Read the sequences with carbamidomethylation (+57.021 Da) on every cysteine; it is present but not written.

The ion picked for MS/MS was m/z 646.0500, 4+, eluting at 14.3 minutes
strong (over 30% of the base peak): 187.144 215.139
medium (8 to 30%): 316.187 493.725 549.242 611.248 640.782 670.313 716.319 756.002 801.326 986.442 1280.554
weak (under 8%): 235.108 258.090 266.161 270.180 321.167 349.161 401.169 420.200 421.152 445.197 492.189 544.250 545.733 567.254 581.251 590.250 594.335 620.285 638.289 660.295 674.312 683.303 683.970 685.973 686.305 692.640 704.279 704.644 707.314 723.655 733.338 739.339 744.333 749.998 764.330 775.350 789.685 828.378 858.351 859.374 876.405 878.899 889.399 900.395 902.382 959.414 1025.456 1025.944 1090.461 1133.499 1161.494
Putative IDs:
* TLTPGGHAEHDGKPFCHKPCYAT (secure)
Calculated monoisotopic mass: 2580.1638 Da; Mass error: +2.7 ppm; Share of listed intensity explained: 62%; Bond coverage: 11 of 22; Protein match: Cysteine-rich protein 2 (CRIP2, P52943); Position in protein: 38-60; Measured neutral mass: 2580.171 Da; Order taken from the database: T1-L2, G6-H7, A8-E9, H10-D11, G12-K13, P14-C16, P19-T23
Peak identities: 611.248 y5 | 739.339 y6 | 876.405 y7 | 1280.554 y10 | 640.782 y10^2+ | 733.338 y12^2+ | 859.374 y14^2+ | 959.414 y16^2+ | 704.644 y18^3+ | 723.655 y19^3+ | 1133.499 y20^2+ | 756.002 y20^3+ | 567.254 y20^4+ | 789.685 y21^3+ | 215.139 b2 | 316.187 b3 | 187.144 a2 | 235.108 YA internal | 258.090 PC internal | 266.161 HK internal | 349.161 PGGH internal | 420.200 PGGHA internal | 421.152 PCY internal | 492.189 PCYA internal | 549.242 PGGHAE internal | 670.313 PFCHK internal

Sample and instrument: Sample organism: Homo sapiens. Method used for fragmentation: HCD.